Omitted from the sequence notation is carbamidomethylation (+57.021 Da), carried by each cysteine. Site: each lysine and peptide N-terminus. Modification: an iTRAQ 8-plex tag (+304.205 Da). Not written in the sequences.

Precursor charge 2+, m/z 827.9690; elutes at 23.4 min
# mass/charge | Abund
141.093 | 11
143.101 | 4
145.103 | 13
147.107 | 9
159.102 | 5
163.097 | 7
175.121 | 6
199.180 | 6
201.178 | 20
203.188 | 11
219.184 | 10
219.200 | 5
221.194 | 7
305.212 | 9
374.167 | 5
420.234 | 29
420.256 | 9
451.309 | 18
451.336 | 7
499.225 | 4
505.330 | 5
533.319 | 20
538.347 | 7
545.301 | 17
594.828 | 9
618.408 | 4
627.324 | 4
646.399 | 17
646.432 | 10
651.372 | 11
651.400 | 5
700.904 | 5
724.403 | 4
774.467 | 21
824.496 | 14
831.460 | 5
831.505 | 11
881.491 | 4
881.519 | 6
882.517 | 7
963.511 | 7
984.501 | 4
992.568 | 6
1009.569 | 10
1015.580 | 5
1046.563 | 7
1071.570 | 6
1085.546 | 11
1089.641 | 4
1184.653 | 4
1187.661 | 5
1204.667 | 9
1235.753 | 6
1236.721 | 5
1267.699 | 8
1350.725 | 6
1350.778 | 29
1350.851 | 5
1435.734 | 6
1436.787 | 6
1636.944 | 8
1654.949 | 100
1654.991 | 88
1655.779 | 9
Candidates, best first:
1) DIIQGPFEK: high
Modifications: only the fixed ones | Theoretical neutral mass: 1653.9551 Da | Precursor mass error: -19.1 ppm | Intensity explained: 20% | Bond coverage: 6 of 8 | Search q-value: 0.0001 | Measured neutral mass: 1653.923 Da
Ions assigned: 824.496 [y4], 881.491 [y5], 1009.569 [y6], 1235.753 [y8], 420.234 [b1], 533.319 [b2], 646.399 [b3], 774.467 [b4], 1204.667 [b8], 505.330 [a2], 618.408 [a3], 305.212 [cleaved tag]

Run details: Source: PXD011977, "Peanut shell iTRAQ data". The origin of the sample is Arachis hypogaea. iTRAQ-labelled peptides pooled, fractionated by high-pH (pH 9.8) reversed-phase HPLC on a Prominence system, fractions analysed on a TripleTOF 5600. The sample: run type: fraction series; material: shell; extract: high-pH reversed-phase peptide fraction; itraq channels: mixed treatment conditions. The digestion used trypsin. Instrument of acquisition: TripleTOF 5600.